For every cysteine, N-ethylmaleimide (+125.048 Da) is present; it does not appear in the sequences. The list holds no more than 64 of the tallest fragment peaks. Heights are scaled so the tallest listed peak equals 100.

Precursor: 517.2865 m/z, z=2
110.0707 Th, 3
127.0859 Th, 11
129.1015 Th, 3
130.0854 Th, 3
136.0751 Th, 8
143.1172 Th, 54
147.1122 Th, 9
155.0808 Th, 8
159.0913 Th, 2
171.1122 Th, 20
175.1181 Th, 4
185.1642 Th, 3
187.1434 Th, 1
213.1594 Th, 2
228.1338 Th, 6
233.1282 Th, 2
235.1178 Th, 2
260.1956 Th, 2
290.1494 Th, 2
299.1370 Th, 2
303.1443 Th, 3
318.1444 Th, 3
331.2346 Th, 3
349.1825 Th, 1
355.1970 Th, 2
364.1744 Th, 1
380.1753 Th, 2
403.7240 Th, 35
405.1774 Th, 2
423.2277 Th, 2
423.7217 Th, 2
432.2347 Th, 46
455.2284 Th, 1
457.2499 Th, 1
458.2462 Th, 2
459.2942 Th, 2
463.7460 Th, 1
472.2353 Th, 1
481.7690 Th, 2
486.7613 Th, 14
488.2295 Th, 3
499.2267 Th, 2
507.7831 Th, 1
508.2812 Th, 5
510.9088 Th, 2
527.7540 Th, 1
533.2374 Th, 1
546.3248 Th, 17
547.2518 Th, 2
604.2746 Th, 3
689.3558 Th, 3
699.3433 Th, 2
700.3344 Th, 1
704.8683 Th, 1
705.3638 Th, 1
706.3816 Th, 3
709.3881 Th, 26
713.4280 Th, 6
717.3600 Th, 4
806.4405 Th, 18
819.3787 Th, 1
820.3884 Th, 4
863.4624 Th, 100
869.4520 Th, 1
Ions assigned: internal-GP-28 (127.0859); y1-18 (129.1015); y1-17 (130.0854); immonium Y (136.0751); a2 (143.1172); y1 (147.1122); internal-GP (155.0808); b2 (171.1122); b3 (228.1338); y2 (260.1956); internal-GPY (318.1444); y3 (331.2346); y6^2 (355.1970); y7^2 (403.7240); internal-GPYS (405.1774); y8-18^2 (423.2277); y8-17^2 (423.7217); y8^2 (432.2347); y4 (459.2942); y9^2 (481.7690); precursor-18^2 (508.2812); y5 (546.3248); internal-PYSQA (547.2518); y6 (709.3881); y7 (806.4405); y8 (863.4624); b9-18 (869.4520)
Top candidate: AVGPYSQAIK (confidence 99%)
Mods: none
Chemical formula: C47H76N12O14
Theoretical neutral mass: 1032.5604 Da
Error: -1.9 ppm
Explained intensity: 81%
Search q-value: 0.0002
Peptide ends: one end was not made by the enzyme

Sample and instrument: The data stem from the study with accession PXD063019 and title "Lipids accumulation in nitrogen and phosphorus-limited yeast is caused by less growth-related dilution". The study's record names Yarrowia lipolytica and Rhodotorula toruloides. The proteins had been digested by trypsin. Fragmentation by HCD.